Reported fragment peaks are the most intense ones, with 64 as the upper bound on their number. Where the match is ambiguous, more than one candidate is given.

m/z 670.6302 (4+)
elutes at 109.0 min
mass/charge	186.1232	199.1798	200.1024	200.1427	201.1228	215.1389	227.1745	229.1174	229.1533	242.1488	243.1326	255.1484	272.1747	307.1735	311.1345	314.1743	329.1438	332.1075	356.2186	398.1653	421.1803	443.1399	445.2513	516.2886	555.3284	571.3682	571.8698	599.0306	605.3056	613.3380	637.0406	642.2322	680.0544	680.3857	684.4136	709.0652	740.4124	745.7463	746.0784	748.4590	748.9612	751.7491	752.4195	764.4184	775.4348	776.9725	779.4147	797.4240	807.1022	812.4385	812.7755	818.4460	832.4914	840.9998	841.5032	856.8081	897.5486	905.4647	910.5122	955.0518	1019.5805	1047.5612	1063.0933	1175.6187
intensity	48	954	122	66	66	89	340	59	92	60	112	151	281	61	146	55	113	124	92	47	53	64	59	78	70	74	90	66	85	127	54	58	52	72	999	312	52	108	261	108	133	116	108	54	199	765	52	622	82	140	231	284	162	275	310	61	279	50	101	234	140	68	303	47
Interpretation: IIEAQSEDLQGKPEAIIEK(me3)IVTGR, medium, 75%
Neutral mass: 2678.492 Da
Peaks accounted for:
186.1232: int GK
199.1798: a2
200.1024: int AQ
201.1228: int VT
215.1389: int IE-28
227.1745: b2
229.1174: int DL
242.1488: int LQ
243.1326: int IE
311.1345: int EAQ-18
329.1438: int EAQ
332.1075: int SED
356.2186: b3
571.3682: y10^2+
571.8698: y10^2+ isotope
637.0406: y17^3+
680.0544: y18^3+
680.3857: y18^3+ isotope
684.4136: y12^2+
709.0652: y19^3+
748.4590: y13^2+
748.9612: y13^2+ isotope
751.7491: y20^3+
775.4348: y21^3+
776.9725: y14^2+
818.4460: y22^3+
832.4914: y15-17^2+
840.9998: y15^2+
841.5032: y15^2+ isotope
897.5486: y16^2+
955.0518: y17^2+
1019.5805: y18^2+
1063.0933: y19^2+

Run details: Source species: Phaeocystis antarctica. The digest was prepared with trypsin. Acquisition instrument: Q Exactive.